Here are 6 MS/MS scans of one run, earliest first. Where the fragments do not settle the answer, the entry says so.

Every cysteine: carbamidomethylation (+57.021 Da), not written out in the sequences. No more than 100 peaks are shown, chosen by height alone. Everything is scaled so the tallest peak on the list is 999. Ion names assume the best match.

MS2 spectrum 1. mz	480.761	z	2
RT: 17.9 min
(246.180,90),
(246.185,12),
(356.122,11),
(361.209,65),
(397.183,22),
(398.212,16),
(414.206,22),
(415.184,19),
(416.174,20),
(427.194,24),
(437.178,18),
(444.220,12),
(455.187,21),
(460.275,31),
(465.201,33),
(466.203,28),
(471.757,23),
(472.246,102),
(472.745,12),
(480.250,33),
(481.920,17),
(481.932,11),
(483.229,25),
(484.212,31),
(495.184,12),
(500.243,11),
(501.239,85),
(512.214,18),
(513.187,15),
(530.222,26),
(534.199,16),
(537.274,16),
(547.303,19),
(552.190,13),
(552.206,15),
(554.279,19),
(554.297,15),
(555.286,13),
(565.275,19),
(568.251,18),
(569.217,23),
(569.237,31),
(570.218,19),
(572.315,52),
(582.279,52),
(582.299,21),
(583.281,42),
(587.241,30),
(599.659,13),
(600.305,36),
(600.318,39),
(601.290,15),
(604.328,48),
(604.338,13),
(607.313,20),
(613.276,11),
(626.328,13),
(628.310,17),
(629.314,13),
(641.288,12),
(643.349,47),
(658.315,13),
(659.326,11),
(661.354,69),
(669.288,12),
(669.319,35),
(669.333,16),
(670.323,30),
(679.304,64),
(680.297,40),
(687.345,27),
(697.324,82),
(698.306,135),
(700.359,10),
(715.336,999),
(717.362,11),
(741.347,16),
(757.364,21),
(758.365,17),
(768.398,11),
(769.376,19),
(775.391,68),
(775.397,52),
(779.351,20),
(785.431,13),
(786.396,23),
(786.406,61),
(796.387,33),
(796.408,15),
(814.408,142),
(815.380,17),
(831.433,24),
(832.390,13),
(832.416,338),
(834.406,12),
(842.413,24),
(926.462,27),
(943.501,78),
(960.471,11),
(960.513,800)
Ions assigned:
m/z 246.180: y_2 +VK
m/z 361.209: y_3 +D
m/z 460.275: y_4 +V
m/z 547.303: y_5 +S
m/z 604.328: y_6 +G
m/z 661.354: y_7 +G
m/z 775.397: y_8 +N
m/z 832.416: y_9 +G
m/z 414.206: b_5
m/z 501.239: b_6 +S
m/z 600.305: b_7 +V
m/z 715.336: b_8 +D
m/z 814.408: b_9 +V
m/z 643.349: y_7-H2O
m/z 815.380: y_9-NH3
m/z 397.183: b_5-NH3
m/z 483.229: b_6-H2O
m/z 484.212: b_6-NH3
m/z 582.299: b_7-H2O
m/z 697.324: b_8-H2O
m/z 698.306: b_8-NH3
m/z 796.387: b_9-H2O
m/z 572.315: a_7
m/z 687.345: a_8
m/z 786.406: a_9
m/z 471.757: precursor-H2O^2
m/z 472.246: precursor-NH3^2
m/z 960.513: precursor
m/z 472.745: precursor-NH3^2 iso1
Peptide candidates:
#1 KGNGGSVDVK (confidence 0.99)

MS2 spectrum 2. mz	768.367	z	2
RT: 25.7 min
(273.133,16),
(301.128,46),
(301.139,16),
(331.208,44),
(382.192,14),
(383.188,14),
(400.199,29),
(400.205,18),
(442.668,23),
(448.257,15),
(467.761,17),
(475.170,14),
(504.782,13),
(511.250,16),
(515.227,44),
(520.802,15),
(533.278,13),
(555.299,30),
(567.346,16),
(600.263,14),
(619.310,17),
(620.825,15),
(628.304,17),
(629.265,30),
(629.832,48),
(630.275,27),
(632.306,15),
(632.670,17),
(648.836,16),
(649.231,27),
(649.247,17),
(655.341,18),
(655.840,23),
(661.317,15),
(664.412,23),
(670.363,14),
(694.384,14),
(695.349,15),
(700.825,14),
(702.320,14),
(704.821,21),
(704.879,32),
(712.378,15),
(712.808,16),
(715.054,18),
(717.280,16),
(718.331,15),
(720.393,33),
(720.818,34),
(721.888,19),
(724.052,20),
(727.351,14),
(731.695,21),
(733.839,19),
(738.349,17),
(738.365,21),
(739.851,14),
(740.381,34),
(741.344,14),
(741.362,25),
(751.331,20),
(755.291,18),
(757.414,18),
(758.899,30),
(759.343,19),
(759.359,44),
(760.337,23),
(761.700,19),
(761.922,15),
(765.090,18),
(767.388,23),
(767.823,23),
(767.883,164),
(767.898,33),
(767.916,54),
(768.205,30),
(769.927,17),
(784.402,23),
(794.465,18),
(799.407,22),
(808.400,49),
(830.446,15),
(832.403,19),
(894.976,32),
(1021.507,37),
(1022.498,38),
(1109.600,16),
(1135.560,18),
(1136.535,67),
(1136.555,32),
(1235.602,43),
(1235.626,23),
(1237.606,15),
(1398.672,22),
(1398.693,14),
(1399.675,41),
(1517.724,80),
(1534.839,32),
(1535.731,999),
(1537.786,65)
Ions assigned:
m/z 331.208: y_3 +GVR
m/z 808.400: y_7
m/z 1021.507: y_9 +NV
m/z 511.250: y_9^2
m/z 1136.535: y_10 +N[Deamidated]
m/z 1235.602: y_11 +V
m/z 1398.672: y_12 +Y
m/z 301.128: b_2 +HY
m/z 400.199: b_3 +V
m/z 515.227: b_4 +N[Deamidated]
m/z 629.265: b_5 +N
m/z 382.192: b_3-H2O
m/z 273.133: a_2
m/z 759.359: precursor-H2O^2
m/z 1535.731: precursor
Peptide candidates:
#1 HYVN[Deamidated]NVAYQN[Deamidated]GVR (confidence 0.80)
#2 HYVN[Deamidated]NVAYQ[Deamidated]NGVR (confidence 0.15)

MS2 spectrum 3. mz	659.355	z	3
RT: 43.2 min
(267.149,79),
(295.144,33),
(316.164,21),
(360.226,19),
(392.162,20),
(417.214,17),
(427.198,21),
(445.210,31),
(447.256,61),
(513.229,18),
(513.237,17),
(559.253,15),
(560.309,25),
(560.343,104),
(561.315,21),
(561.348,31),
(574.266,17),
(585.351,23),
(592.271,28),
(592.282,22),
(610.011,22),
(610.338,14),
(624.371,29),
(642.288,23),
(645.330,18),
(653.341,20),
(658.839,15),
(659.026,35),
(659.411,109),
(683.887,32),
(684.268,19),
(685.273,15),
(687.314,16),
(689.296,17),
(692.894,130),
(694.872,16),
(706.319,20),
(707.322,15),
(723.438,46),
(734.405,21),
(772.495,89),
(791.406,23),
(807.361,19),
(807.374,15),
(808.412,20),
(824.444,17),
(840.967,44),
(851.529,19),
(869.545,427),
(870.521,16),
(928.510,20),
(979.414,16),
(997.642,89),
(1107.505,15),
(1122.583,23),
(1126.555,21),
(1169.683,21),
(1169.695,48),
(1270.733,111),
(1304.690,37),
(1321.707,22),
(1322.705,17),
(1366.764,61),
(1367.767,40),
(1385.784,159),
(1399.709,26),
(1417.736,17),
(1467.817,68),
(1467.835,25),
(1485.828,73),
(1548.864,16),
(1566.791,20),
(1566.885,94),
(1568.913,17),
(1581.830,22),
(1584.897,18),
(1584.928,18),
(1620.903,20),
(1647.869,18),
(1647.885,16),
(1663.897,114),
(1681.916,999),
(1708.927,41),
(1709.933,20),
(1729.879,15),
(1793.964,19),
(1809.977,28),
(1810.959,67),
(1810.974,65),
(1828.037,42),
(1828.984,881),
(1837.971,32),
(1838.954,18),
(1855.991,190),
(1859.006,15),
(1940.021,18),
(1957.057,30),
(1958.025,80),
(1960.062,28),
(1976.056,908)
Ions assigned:
m/z 360.226: y_3 +NVK
m/z 447.256: y_4 +S
m/z 560.343: y_5 +L
m/z 772.495: y_7 +LV
m/z 869.545: y_8 +P
m/z 997.642: y_9 +K
m/z 1169.683: y_11 +GD
m/z 585.351: y_11^2
m/z 1270.733: y_12 +T
m/z 692.894: y_13^2 +N
m/z 1485.828: y_14 +T
m/z 1584.897: y_15 +V
m/z 1681.916: y_16 +N[Ammonia-loss]
m/z 1828.984: y_17 +F
m/z 295.144: b_2 +FF
m/z 392.162: b_3 +N[Ammonia-loss]
m/z 592.282: b_5 +VT
m/z 706.319: b_6 +N
m/z 807.374: b_7 +T
m/z 979.414: b_9 +GD
m/z 1107.505: b_10 +K
m/z 851.529: y_8-H2O
m/z 1366.764: y_13-H2O
m/z 683.887: y_13-H2O^2
m/z 1467.817: y_14-H2O
m/z 734.405: y_14-H2O^2
m/z 1566.885: y_15-H2O
m/z 1663.897: y_16-H2O
m/z 1810.974: y_17-H2O
m/z 574.266: b_5-H2O
m/z 689.296: b_6-NH3
m/z 1399.709: b_13-NH3
m/z 267.149: a_2
m/z 653.341: precursor-H2O^3
m/z 1976.056: precursor
m/z 445.210: internal FN[Ammonia-loss]VT
m/z 624.371: internal PLVLSN
m/z 561.348: y_5 iso1
m/z 707.322: b_6 iso1
m/z 1367.767: y_13-H2O iso1
Peptide candidates:
#1 FFN[Ammonia-loss]VTNTGDKPLVLSNVK (confidence 0.90)

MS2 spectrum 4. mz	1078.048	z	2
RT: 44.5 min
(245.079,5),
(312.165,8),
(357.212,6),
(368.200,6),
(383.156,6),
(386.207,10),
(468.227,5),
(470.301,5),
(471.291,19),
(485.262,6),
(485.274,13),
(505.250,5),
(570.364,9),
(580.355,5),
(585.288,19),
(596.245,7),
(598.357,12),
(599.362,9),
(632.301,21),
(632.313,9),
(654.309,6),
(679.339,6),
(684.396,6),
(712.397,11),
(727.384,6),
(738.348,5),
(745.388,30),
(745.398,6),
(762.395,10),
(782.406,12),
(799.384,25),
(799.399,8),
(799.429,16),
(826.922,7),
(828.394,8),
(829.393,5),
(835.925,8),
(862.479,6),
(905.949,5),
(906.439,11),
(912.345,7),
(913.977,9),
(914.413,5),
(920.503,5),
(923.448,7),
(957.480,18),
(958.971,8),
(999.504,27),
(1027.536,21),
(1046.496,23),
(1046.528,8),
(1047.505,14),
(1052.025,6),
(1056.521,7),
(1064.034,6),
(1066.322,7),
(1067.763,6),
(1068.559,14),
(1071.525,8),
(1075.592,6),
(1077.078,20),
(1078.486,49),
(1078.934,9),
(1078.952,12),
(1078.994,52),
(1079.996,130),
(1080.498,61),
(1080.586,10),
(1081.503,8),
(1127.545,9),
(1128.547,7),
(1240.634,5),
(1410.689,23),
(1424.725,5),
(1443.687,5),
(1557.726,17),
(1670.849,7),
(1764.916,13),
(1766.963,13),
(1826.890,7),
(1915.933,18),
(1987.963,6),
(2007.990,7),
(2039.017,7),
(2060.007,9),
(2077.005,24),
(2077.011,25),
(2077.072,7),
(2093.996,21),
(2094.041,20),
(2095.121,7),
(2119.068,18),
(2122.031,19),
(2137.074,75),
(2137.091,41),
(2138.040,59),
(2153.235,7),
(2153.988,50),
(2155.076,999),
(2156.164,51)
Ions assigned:
m/z 585.288: y_5
m/z 799.384: y_7 +DV
m/z 999.504: y_9 +TV
m/z 1443.687: y_13
m/z 1557.726: y_14 +N
m/z 835.925: y_15^2 +I
m/z 1826.890: y_17 +GV
m/z 957.480: y_18^2 +S
m/z 386.207: b_4
m/z 485.274: b_5 +V
m/z 598.357: b_6 +I
m/z 712.397: b_7 +N
m/z 799.429: b_8 +S
m/z 1027.536: b_10 +DL
m/z 368.200: b_4-H2O
m/z 580.355: b_6-H2O
m/z 782.406: b_8-NH3
m/z 570.364: a_6
m/z 2155.076: precursor
m/z 599.362: b_6 iso1
Peptide candidates:
#1 LQSGVINSDLQ[Deamidated]TVDVSSYTK (confidence 0.85)
#2 LQSGVINSDLQTVDVSSYTK at M+1 (confidence 0.05)

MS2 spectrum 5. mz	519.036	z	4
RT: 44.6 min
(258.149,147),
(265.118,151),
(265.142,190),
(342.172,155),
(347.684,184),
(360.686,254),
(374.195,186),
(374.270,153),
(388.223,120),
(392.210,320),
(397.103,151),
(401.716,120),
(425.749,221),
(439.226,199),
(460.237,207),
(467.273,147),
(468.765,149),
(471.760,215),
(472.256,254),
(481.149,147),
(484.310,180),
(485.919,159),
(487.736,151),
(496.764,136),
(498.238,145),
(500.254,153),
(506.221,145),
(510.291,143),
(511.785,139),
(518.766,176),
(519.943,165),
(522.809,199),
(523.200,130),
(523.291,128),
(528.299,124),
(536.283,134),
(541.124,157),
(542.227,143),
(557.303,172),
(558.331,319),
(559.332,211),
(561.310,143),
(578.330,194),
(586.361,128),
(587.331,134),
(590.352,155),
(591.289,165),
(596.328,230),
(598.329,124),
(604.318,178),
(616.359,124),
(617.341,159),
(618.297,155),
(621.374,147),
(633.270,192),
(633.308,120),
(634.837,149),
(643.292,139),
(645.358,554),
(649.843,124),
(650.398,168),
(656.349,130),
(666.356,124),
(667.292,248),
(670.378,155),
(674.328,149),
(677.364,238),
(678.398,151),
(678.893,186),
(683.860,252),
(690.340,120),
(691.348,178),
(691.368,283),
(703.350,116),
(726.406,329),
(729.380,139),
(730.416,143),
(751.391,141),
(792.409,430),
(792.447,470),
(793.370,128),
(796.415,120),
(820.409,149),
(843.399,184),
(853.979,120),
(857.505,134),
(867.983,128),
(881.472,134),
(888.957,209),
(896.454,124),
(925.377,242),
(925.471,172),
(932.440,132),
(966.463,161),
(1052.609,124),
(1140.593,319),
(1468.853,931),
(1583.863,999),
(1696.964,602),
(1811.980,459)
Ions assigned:
m/z 558.331: y_5
m/z 645.358: y_6 +S
m/z 472.256: y_9^2 +NAL
m/z 621.374: y_12^2 +GLK
m/z 678.398: y_13^2 +N
m/z 1468.853: y_14 +I
m/z 1583.863: y_15 +D
m/z 792.447: y_15^2
m/z 1696.964: y_16 +L
m/z 726.406: y_14-NH3^2
m/z 557.303: b_10-NH3^2
m/z 649.843: b_12-NH3^2
m/z 559.332: y_5 iso1
Peptide candidates:
#1 VYNLDINGLKNALSN[Deamidated]APKK (confidence 0.25)

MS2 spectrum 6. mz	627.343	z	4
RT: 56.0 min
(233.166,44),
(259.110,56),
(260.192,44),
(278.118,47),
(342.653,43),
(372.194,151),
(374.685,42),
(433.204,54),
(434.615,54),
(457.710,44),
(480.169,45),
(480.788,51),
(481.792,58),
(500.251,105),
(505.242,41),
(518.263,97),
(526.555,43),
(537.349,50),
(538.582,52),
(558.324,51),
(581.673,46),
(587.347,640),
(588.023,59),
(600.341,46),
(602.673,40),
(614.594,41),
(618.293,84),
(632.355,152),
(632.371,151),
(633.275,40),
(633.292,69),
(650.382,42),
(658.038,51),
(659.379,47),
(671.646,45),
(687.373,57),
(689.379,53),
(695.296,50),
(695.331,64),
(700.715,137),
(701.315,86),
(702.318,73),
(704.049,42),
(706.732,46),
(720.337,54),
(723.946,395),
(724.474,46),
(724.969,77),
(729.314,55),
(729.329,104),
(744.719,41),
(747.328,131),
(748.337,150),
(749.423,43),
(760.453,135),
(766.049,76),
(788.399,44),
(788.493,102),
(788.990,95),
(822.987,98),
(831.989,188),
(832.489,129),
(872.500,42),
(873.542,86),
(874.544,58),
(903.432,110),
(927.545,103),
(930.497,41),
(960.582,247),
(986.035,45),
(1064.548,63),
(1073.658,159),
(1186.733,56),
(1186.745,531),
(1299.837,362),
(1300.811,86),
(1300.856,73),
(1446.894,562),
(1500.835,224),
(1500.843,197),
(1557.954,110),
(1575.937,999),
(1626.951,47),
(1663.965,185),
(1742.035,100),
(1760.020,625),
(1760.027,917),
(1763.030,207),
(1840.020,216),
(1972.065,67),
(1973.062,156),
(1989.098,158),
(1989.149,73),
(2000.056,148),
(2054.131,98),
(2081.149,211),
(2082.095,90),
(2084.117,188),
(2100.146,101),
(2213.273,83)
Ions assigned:
m/z 260.192: y_2 +LK
m/z 632.355: y_5 +KED
m/z 760.453: y_6 +K
m/z 873.542: y_7 +I
m/z 960.582: y_8 +S
m/z 480.788: y_8^2
m/z 1073.658: y_9 +L
m/z 1186.745: y_10 +L
m/z 1299.837: y_11 +I
m/z 1446.894: y_12 +F
m/z 723.946: y_12^2
m/z 1575.937: y_13 +E
m/z 831.989: y_14^2 +S
m/z 1760.020: y_15 +P
m/z 587.347: y_15^3
m/z 1989.098: y_17 +N[Deamidated]N
m/z 518.263: b_4
m/z 633.292: b_5 +N[Deamidated]
m/z 747.328: b_6 +N
m/z 1557.954: y_13-H2O
m/z 822.987: y_14-H2O^2
m/z 1742.035: y_15-H2O
m/z 1972.065: y_17-NH3
m/z 986.035: y_17-H2O^2
m/z 2100.146: y_18-NH3
m/z 259.110: b_2-H2O
m/z 372.194: b_3-H2O
m/z 500.251: b_4-H2O
m/z 729.314: b_6-H2O
m/z 687.373: internal PSEFIL
m/z 832.489: y_14^2 iso1
m/z 874.544: y_7 iso1
m/z 1973.062: y_17-NH3 iso1
Peptide candidates:
#1 EFLQN[Deamidated]NPSEFILLSIKKEDLK (confidence 0.75)
#2 EFLQNN[Deamidated]PSEFILLSIKKEDLK (confidence 0.25)

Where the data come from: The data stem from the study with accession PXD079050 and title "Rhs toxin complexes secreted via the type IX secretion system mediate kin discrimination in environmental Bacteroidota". Source species: Chryseobacterium nematophagum. Sample details: material: culture supernatant (secreted proteins); genotype: wild type; time: overnight culture; extract: TCA precipitation. Protease: trypsin. Source instrument: timsTOF HT.